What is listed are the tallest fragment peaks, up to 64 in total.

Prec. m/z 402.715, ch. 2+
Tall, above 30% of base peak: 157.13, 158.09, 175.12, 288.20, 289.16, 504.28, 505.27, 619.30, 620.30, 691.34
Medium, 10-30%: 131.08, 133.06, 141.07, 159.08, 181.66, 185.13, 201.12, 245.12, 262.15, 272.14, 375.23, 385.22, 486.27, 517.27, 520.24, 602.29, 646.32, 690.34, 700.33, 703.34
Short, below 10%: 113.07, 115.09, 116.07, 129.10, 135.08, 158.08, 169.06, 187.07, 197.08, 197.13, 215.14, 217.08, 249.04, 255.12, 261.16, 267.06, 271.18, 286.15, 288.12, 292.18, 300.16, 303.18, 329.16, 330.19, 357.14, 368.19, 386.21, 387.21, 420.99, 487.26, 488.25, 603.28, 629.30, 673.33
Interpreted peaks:
157.13	a2
158.09	y1-NH3
175.12	y1
185.13	b2
187.07	int. AD
217.08	int. DT
286.15	y3-NH3
300.16	b3
303.18	y3
386.21	y4-H2O
487.26	y5-H2O
488.25	y5-NH3
505.27	y5
602.29	y6-H2O
620.30	y6
673.33	y7-H2O
691.34	y7
Candidate sequences:
  LADTTGAR: 98%
Modified residues: none
Calculated monoisotopic mass: 803.4137 Da
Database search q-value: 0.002
Protein match: NADH-quinone oxidoreductase subunit G (nuoG, P9WIV9)
Species: Mycobacterium tuberculosis
Precursor neutral mass: 803.415 Da
Likely co-fragmented peptide: TGELDNR (2+), giving b2 159.08, b3 288.12, y2 289.16, y4 517.27, y5 646.32, y6 703.34

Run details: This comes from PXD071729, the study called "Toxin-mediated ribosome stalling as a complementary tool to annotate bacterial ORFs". This sample is of Mycobacterium tuberculosis H37Rv origin. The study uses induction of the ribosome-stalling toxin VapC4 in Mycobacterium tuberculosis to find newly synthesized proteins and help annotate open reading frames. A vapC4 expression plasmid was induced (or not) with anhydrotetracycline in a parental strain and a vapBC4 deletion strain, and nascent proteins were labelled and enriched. The protease used was trypsin. Instrument for these spectra: Orbitrap Eclipse.